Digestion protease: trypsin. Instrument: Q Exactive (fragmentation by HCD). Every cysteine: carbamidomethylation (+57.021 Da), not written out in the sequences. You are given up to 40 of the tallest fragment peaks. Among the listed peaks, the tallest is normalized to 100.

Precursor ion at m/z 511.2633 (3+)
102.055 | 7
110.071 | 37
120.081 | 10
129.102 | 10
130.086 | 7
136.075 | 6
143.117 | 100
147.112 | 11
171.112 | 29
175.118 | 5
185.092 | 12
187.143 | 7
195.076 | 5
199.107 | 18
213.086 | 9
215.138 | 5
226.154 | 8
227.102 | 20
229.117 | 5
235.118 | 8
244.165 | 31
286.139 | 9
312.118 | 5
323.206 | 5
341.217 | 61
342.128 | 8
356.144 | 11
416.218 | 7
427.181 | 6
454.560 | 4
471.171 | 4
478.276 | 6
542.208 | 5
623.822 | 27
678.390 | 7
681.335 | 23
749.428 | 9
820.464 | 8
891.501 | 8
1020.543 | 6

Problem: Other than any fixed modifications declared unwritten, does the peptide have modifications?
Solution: No, none.

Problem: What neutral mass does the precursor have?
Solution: With 1.00728 as the proton mass, (m/z − 1.00728) × 3 = 1530.768 Da.

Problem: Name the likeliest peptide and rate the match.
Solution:
* GLDPEEAAASIHPPK [99%]

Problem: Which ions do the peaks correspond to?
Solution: a2 (143.12), y3 (341.22), Imm-H (110.07), y2 (244.17), b2 (171.11), y12 2+ (623.82), y13 2+ (681.34), internal PE (227.10), internal PE-CO (199.11), internal DP-CO (185.09), internal PEE (356.14), y1 (147.11), y1-H2O (129.10), b3 (286.14), internal DP (213.09), y7 (749.43), y8 (820.46), y9 (891.50), internal HP (235.12), internal DPE (342.13), y2-H2O (226.15), y12 3+ (416.22), Imm-E (102.06), y6 (678.39), y1-NH3 (130.09), internal PEEA (427.18), y10 (1020.54), y4 (478.28), y3-H2O (323.21), internal LD (229.12), internal DPEE (471.17), y13 3+ (454.56)